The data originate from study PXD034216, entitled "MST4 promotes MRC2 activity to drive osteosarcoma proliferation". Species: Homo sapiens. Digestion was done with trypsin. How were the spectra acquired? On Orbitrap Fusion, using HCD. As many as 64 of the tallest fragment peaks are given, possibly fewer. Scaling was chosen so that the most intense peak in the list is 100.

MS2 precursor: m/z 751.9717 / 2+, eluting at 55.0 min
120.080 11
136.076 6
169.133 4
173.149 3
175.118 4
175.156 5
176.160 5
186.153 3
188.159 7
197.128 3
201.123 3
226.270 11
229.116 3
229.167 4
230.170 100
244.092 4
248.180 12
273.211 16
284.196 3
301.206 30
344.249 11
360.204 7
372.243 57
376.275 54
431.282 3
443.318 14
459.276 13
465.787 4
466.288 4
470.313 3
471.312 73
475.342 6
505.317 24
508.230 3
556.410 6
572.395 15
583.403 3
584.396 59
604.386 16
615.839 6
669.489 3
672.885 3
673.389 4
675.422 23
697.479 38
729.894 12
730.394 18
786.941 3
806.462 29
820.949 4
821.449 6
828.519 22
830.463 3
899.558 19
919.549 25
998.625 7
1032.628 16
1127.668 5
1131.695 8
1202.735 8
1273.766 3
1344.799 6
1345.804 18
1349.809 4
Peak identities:
int VE-28: 201.123
int VE: 229.116
tag ion: 230.170
a(1): 273.211
int AVI: 284.196
b(1): 301.206
a(2): 344.249
b(2): 372.243
y(1): 376.275
a(3): 443.318
b(3): 471.312
y(2): 505.317
b(4): 584.396
y(3): 604.386
a(5): 669.489
y(4): 675.422
b(5): 697.479
y(5): 806.462
b(6): 828.519
b(7): 899.558
y(6): 919.549
b(8): 998.625
y(7): 1032.628
b(9): 1127.668
y(8): 1131.695
y(9): 1202.735
Top hit: (+229.16)-AAVIIMAVEK(+229.16)
P(correct): 0.99
Runners-up: none
Formula: C63[13C]8H125N13[15N]2O17S
Precursor mass error: -1.3 ppm
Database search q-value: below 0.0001
Organism: Homo sapiens
Precursor neutral mass: 1501.929 Da
Residues whose order the peaks leave open: none